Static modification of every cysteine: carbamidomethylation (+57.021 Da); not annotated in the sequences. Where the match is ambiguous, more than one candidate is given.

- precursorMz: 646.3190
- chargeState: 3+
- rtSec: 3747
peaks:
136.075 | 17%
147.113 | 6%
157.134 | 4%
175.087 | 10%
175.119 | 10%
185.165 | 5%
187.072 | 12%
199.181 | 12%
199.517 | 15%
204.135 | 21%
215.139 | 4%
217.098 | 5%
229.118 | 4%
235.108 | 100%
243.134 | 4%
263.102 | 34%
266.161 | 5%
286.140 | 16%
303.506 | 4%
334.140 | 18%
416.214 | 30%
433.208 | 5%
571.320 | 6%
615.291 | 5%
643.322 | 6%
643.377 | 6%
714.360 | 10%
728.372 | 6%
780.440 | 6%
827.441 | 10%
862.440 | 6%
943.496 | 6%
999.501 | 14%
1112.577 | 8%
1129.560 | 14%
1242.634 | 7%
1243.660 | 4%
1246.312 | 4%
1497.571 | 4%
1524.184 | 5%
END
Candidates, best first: {"DFFDAVIADYHKVPDGK": 0.99}
Modified residues: none
Monoisotopic mass: 1935.9367 Da
Precursor mass error: -0.8 ppm
Explained intensity: 65%
Cleavages seen: 9 of 16
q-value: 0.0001
Assigned peaks:
ion	m/z
a2	235.11
b2	263.10
y4	416.21
y2	204.14
internal FDA	334.14
immonium Y	136.08
internal DAV	286.14
y10	1129.56
internal DA	187.07
y11	1242.63
y8	943.50
y1	147.11
y6	643.38
y7	780.44
internal FDAV	433.21
internal HK	266.16
Further peaks fit a co-eluting peptide: LLEDVASVLHYQPEGIR (3+), giving y1 175.12, y5 571.32, y7 862.44, y8 999.50, y9 1112.58

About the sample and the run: Material from Schistosoma mansoni was analysed. Sample details: material: esophageal fragment; time: adult, 45 days after mouse infection. The protease used was trypsin.